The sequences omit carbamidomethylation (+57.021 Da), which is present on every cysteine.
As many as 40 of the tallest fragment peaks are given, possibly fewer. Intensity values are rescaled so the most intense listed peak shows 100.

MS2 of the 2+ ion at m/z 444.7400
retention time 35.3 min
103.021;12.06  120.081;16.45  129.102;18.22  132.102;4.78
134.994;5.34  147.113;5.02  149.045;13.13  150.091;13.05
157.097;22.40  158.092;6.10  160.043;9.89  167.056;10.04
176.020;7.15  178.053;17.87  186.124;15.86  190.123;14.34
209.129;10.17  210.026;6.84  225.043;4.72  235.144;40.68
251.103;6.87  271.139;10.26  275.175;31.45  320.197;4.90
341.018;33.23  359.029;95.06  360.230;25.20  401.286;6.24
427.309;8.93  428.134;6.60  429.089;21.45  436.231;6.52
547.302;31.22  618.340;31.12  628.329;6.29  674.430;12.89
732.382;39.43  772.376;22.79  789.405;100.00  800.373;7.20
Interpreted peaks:
129.102 a2
157.097 b2
158.092 y1-NH3
186.124 a3
271.139 b4
436.231 precursor-NH3++
547.302 y4
618.340 y5
732.382 y7
772.376 y8-NH3
789.405 y8
Best match: VGGGARSER
Estimated probability: 0.95
Other contenders: nothing close
Modified residues: none | Molecular formula: C34H61N15O13 | Monoisotopic mass: 887.4573 Da | Mass error: +9.1 ppm | Bond coverage: 4 of 8 | Precursor neutral mass: 887.465 Da | Order not shown by the fragments: R6-R9

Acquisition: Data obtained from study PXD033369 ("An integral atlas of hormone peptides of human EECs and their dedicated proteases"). Species: Homo sapiens. Recorded for this sample: genotype: CPE knockout. Proteins were subjected to digestion with trypsin. Data acquired on Orbitrap Exploris 480.